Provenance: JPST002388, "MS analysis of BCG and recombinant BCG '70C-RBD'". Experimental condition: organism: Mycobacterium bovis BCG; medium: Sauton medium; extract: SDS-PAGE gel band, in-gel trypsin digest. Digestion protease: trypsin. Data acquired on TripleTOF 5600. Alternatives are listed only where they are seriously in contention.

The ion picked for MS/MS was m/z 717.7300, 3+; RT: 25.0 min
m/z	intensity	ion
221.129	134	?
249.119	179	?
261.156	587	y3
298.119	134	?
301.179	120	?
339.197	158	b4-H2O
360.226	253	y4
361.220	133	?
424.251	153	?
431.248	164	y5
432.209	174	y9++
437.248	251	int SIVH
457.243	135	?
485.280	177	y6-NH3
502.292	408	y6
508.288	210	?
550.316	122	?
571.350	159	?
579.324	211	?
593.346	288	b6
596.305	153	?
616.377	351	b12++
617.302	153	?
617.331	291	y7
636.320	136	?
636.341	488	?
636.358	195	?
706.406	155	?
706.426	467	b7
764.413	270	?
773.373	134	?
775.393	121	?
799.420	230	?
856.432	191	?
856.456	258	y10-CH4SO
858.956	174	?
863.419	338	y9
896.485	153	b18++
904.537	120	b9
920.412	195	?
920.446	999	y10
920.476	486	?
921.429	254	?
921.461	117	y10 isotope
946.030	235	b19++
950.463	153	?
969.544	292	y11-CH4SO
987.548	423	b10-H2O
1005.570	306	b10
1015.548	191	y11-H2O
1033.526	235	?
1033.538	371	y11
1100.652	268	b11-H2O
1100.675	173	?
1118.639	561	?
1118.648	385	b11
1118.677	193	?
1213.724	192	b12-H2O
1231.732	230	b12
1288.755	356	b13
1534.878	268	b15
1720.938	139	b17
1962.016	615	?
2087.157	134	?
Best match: GVSIVHLPTTLLGM[Oxidation]VDAAVGGK - confident, 99%
Modified residues: oxidation on M14
Theoretical neutral mass: 2150.1769 Da
Matched intensity: 57%
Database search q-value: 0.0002
Order not shown by the fragments: G1-H6, P8-T9, M14-V15, G20-K22